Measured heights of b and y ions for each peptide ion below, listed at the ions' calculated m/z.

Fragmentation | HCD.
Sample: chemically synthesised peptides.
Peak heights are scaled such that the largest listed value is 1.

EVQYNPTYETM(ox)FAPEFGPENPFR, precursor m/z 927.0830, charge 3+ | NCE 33
175.119; 0.09 = y1 / 229.118; 0.03 = b2 / 357.177; 0.11 = b3 / 380.193; 0.03 = y6²⁺ / 419.240; 0.09 = y3 /
520.240; 0.03 = b4 / 533.283; 0.09 = y4 / 595.285; 0.10 = y10²⁺ / 634.283; 0.05 = b5 / 759.378; 0.13 = y6 /
816.400; 0.28 = y7 / 832.384; 0.02 = b7 / 963.468; 0.26 = y8 / 995.447; 0.03 = b8 / 1092.511; 0.09 = y9 /
1124.490; 0.02 = b9 / 1189.564; 1.00 = y10 / 1225.537; 0.03 = b10 / 1260.601; 0.09 = y11 / 1407.669; 0.05 = y12

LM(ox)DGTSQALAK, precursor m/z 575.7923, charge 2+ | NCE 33
147.113; 0.28 = y1 / 218.150; 0.21 = y2 / 261.127; 0.16 = b2 / 331.234; 0.11 = y3 / 376.154; 0.08 = b3 /
402.271; 0.15 = y4 / 519.250; 0.09 = y10²⁺ / 530.330; 0.07 = y5 / 617.362; 0.22 = y6 / 718.409; 0.14 = y7 /
775.431; 0.36 = y8 / 820.351; 0.05 = b8 / 890.458; 1.00 = y9 / 1037.493; 0.12 = y10

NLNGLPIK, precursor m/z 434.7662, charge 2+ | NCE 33
147.113; 0.62 = y1 / 228.134; 0.15 = b2 / 260.197; 0.11 = y2 / 357.250; 1.00 = y3 / 399.199; 0.04 = b4 /
470.334; 0.06 = y4 / 527.355; 0.15 = y5 / 641.398; 0.44 = y6

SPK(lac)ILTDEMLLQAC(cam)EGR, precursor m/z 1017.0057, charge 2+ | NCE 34
175.119; 0.42 = y1 / 185.092; 0.12 = b2 / 385.208; 1.00 = b3 / 498.292; 0.35 = b4

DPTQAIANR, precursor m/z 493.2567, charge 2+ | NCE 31
175.119; 0.48 = y1 / 213.087; 0.42 = b2 / 272.664; 0.01 = y5²⁺ / 289.162; 0.09 = y2 / 314.135; 0.26 = b3 /
336.693; 0.02 = y6²⁺ / 360.199; 0.44 = y3 / 387.217; 0.06 = y7²⁺ / 435.743; 0.19 = y8²⁺ / 442.193; 0.07 = b4 /
473.283; 0.58 = y4 / 513.230; 0.11 = b5 / 544.320; 1.00 = y5 / 626.314; 0.05 = b6 / 672.379; 0.67 = y6 /
697.352; 0.01 = b7 / 773.426; 0.43 = y7

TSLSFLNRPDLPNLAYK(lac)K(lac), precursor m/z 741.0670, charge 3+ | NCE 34
110.071; 0.82 = y1²⁺ / 189.087; 0.31 = b2 / 302.171; 0.28 = b3 / 489.269; 0.21 = y7²⁺ / 622.835; 0.24 = b11²⁺ /
728.383; 0.24 = b13²⁺ / 919.500; 0.29 = b8 / 1131.579; 1.00 = b10 / 1244.663; 0.89 = b11 / 1455.759; 0.47 = b13 /
1639.880; 0.73 = b15

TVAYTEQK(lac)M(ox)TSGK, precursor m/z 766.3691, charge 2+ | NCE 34
147.113; 0.07 = y1 / 201.123; 1.00 = b2 / 204.134; 0.14 = y2 / 272.160; 0.63 = b3 / 291.166; 0.17 = y3 /
392.214; 0.18 = y4 / 434.216; 0.02 = y7²⁺ / 435.224; 0.03 = b4 / 539.249; 0.21 = y5 / 549.261; 0.04 = y9²⁺ /
630.792; 0.02 = y10²⁺ / 666.311; 0.02 = y11²⁺ / 739.365; 0.20 = y6 / 793.373; 0.04 = b7 / 867.424; 0.17 = y7 /
996.467; 0.26 = y8 / 1097.514; 0.47 = y9 / 1260.578; 0.20 = y10 / 1331.615; 0.30 = y11

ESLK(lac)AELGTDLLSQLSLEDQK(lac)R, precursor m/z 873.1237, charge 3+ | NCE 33
175.119; 0.19 = y1 / 217.082; 0.07 = b2 / 330.166; 0.04 = b3 / 375.235; 0.07 = y2 / 503.294; 0.25 = y3 /
530.282; 0.09 = b4 / 601.319; 0.07 = b5 / 615.317; 0.05 = b11²⁺ / 618.321; 0.31 = y4 / 730.362; 0.10 = b6 /
747.363; 0.41 = y5 / 843.446; 0.17 = b7 / 860.447; 0.31 = y6 / 900.467; 0.08 = b8 / 944.505; 0.06 = y16²⁺ /
947.479; 1.00 = y7 / 1060.563; 0.43 = y8 / 1116.542; 0.20 = b10 / 1188.622; 0.16 = y9 / 1229.626; 0.11 = b11 /
1275.654; 0.40 = y10 / 1388.738; 0.09 = y11 / 1501.822; 0.02 = y12